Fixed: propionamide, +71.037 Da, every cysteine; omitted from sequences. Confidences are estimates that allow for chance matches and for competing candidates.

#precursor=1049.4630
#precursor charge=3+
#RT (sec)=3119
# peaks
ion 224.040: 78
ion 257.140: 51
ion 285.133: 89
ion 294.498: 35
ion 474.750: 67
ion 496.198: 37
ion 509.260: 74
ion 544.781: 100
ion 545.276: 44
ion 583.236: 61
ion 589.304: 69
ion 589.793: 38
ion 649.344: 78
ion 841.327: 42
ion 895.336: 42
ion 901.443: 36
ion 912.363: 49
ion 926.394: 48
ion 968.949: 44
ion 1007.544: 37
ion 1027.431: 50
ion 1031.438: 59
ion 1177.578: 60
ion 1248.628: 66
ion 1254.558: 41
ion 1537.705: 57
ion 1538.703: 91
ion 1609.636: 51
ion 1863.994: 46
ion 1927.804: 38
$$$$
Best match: HFPPAVIDASAAASSDPDPDASPANDNAEEAP [0.60]
Matched peaks:
a2: 257.140
b2: 285.133
b9²⁺: 474.750
internal PDPDA: 496.198
b10-H2O²⁺: 509.260
b11-H2O²⁺: 544.781
internal PDPDAS: 583.236
b12²⁺: 589.304
b6: 649.344
y8-H2O: 841.327
y9-H2O: 912.363
y10: 1027.431
b12: 1177.578
b13: 1248.628
b16: 1537.705
b16+i: 1538.703
y16: 1609.636

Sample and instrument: The sample analysed here came from Mus musculus. Proteins were cut into peptides with trypsin.